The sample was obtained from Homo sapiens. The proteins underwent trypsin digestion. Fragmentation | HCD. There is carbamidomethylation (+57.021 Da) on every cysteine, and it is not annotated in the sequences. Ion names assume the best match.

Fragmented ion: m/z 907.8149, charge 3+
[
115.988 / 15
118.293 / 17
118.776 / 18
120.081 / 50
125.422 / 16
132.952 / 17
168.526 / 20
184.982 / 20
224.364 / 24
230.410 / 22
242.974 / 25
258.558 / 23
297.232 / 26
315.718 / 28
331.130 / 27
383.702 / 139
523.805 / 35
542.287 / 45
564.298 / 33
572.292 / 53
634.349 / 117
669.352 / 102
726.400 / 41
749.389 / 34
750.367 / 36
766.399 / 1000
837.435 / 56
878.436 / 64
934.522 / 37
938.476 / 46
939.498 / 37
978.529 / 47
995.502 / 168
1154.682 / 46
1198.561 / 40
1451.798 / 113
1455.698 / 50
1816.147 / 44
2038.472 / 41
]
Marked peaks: 120.081 imm. F, 383.702 y6²⁺, 542.287 b10²⁺, 572.292 y4, 634.349 b12²⁺, 669.352 y5, 726.400 b14²⁺, 766.399 y6, 837.435 y7, 938.476 y8, 939.498 b8, 978.529 b19²⁺, 995.502 y9, 1451.798 b14
Peptide call: FRNPPLVN(+0.98)GSLALAFQGTAPPPNWR [80%] or FRN(+0.98)PPLVNGSLALAFQGTAPPPNWR [10%]
Observed mass: 2720.423 Da